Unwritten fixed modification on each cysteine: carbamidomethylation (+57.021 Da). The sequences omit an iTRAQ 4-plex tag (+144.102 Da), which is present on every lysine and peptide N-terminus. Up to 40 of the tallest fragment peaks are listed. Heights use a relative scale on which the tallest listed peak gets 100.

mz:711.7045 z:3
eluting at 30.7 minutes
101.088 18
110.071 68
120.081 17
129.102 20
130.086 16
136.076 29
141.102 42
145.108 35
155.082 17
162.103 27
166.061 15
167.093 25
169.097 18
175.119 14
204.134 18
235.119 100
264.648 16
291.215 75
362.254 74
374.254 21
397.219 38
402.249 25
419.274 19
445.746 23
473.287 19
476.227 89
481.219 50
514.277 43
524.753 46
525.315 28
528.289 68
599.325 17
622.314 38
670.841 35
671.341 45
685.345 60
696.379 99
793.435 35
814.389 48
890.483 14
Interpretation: VNPFRPGDSEPPPAPGAQR (confidence 90%)
Modifications: only the fixed ones
Formula: C91[13C]3H145N28[15N]O28
Monoisotopic mass: 2132.0885 Da
Error: +1.5 ppm
Bonds covered: 7 of 18
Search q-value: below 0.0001
From protein: Zyxin (ZYX, Q15942)
Position in protein: 36-54
Neutral mass: 2132.092 Da
Order not fixed by the main ion series: V1-D8, S9-E10, P15-Q18
Fragment ions:
| m/z | ion |
|---|---|
| 120.08 | immonium F |
| 145.11 | intact tag |
| 175.12 | y1 |
| 264.65 | y5++ |
| 397.22 | y8++ |
| 445.75 | y9++ |
| 514.28 | b8++ |
| 528.29 | y5 |
| 599.33 | y6 |
| 622.31 | b10++ |
| 670.84 | b11++ |
| 671.34 | b11++ 13C |
| 696.38 | y7 |
| 793.44 | y8 |
| 890.48 | y9 |

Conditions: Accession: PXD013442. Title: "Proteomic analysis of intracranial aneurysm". Origin (species): Homo sapiens. Proteins were cut into peptides with trypsin. The peptide ions were fragmented by HCD; the mass spectrometer was LTQ Orbitrap.